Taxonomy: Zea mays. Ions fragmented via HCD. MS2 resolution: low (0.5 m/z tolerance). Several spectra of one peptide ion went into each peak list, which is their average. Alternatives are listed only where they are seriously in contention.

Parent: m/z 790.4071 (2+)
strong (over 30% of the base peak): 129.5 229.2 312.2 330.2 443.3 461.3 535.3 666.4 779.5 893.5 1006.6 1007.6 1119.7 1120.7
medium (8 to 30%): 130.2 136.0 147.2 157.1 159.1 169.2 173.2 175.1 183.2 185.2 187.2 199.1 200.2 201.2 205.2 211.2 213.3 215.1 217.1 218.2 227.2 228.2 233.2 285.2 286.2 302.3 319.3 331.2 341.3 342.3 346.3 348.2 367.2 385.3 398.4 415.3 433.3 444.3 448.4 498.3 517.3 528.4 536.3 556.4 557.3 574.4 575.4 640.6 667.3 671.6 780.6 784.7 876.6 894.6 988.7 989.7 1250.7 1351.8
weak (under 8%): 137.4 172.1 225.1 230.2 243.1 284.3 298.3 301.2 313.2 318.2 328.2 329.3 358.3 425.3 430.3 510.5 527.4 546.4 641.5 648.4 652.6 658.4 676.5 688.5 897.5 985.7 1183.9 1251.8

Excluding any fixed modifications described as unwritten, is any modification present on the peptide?
No, nothing to report.

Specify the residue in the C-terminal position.
Lysine, symbol K.

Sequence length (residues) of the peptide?
The peptide is 14 residues long.

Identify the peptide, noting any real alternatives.
IDTMILNLMSETAK - very strong, 99%

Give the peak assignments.
* 1006.6 = y9
* 330.2 = b3
* 893.5 = y8
* 666.4 = y6
* 1119.7 = y10
* 229.2 = b2
* 1007.6 = y9 isotope
* 535.3 = y5
* 312.2 = b3-H2O
* 461.3 = b4
* 779.5 = y7
* 443.3 = b4-H2O
* 1120.7 = y10 isotope
* 894.6 = y8 isotope
* 319.3 = y3
* 201.2 = a2 or y2-NH3
* 147.2 = y1
* 1250.7 = y11
* 780.6 = y7 isotope
* 448.4 = y4
* 218.2 = y2
* 574.4 = b5
* 130.2 = y1-NH3
* 433.3 = a4
* 444.3 = b4-H2O isotope
* 556.4 = b5-H2O
* 211.2 = b2-H2O
* 517.3 = y5-H2O
* 302.3 = a3 or y3-NH3
* 1351.8 = y12
* 536.3 = y5 isotope
* 667.3 = y6 isotope
* 546.4 = a5
* 301.2 = y3-H2O
* 676.5 = y12(2+)
* 897.5 = b8-NH3
* 1251.8 = y11 isotope
* 430.3 = y4-H2O
* 648.4 = y6-H2O

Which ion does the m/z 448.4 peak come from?
The peak at m/z 448.4 belongs to y4, i.e. the last 4 residues (ETAK), charge 1+.

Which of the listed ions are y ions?
y1, y2, y3, y4, y5, y6, y7, y8, y9, y10, y11 and y12.